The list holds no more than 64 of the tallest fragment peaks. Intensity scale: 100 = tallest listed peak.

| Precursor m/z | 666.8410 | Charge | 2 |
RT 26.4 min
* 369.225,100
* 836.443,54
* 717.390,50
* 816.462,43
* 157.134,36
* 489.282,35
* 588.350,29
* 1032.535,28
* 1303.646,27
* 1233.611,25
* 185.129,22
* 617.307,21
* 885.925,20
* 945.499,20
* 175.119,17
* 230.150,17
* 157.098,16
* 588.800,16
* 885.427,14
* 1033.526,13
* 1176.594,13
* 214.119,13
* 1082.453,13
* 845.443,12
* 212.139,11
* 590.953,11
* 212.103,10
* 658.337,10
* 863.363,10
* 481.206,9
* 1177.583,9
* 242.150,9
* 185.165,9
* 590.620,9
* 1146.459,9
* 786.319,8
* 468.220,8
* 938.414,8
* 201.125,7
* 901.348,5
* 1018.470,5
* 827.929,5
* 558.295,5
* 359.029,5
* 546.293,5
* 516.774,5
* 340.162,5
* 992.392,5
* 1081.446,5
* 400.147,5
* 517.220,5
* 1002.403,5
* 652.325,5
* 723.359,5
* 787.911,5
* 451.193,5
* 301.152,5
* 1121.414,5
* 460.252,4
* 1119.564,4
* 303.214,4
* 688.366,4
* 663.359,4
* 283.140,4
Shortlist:
1. VGGSSEVEVGERK (0.90)
Elemental formula: C54H93N17O22; Monoisotopic mass: 1331.6681 Da; Precursor error: -0.5 ppm; Bonds covered: 10 of 12; Neutral mass: 1331.667 Da; Order not fixed by the main ion series: G10-E11, R12-K13
Ions assigned: b2 (157.098); b3 (214.119); b4-18 (283.140); b4 (301.152); y2 (303.214); y4 (489.282); y9^2 (516.774); b6 (517.220); y5 (588.350); y11^2 (588.800); y12^2 (617.307); parent-17^2 (658.337); y6 (717.390); y7 (816.462); y8 (945.499); y9 (1032.535); y10 (1119.564); y11 (1176.594); y12 (1233.611)

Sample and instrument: The peptides come from proteins digested with trypsin. Spectra were acquired on Q Exactive.